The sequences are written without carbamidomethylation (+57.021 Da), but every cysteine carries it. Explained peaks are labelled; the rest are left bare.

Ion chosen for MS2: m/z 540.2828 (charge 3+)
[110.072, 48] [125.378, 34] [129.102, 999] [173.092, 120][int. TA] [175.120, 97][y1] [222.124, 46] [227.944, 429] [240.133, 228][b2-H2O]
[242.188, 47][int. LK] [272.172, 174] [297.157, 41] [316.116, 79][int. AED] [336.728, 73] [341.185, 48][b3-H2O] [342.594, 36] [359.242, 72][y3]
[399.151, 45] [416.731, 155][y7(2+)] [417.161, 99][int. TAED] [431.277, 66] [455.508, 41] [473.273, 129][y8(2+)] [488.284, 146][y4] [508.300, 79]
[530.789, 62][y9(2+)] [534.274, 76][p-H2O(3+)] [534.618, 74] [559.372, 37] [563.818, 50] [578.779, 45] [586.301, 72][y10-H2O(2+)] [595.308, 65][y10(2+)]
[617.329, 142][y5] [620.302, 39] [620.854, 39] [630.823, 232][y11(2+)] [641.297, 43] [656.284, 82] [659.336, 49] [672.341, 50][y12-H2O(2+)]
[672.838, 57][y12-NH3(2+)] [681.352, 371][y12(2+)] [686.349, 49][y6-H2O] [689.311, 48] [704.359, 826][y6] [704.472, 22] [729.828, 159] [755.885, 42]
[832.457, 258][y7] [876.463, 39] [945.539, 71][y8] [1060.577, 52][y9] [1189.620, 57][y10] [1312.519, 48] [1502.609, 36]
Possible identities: {"EKTAEDLKSEELAR": 0.99}
Formula: C67H115N19O27 | Error: +3.4 ppm | Intensity explained: 55% | Protein: Protein Shroom2 isoform X1 (Shroom2, A0AAX6RZ20) | Residues: 1302-1315

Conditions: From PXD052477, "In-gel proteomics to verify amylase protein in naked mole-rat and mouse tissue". The study's record names Mus musculus and Heterocephalus glaber. The sample: extract: in-gel tryptic digest. Enzyme: trypsin. Fragmentation: HCD; instrument: Orbitrap Exploris 480.